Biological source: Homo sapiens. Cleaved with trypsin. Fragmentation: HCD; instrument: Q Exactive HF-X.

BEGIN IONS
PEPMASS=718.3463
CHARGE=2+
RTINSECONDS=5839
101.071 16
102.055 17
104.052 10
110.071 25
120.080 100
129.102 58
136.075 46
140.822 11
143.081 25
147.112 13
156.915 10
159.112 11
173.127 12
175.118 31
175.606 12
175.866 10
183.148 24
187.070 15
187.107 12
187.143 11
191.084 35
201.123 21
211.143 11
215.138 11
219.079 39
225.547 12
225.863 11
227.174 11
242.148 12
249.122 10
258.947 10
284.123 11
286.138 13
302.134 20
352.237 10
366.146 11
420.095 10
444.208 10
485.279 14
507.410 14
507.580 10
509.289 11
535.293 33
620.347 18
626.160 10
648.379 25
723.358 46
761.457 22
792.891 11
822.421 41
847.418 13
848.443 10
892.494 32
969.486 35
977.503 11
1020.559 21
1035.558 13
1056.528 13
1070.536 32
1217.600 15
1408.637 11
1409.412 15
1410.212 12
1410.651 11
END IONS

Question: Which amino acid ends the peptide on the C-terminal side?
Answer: Arginine, written R.

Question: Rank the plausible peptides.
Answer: SMFTFVCGQLFR
Certainty: 99%
Other possibilities: -

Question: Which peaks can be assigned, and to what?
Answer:
y1: 175.118
y5: 620.347
y6: 723.358
y7: 822.421
y8: 969.486
y9: 1070.536
y10: 1217.600
b2: 219.079
b3: 366.146
a2: 191.084
imm Q: 101.071
imm M: 104.052
imm F: 120.080
Likely interfering peptide: VSDLQMLLGFVGR/2 at m/z 717.89, with b2 187.107, b3 302.134, y5 535.293, y6 648.379, y7 761.457, y9 1020.559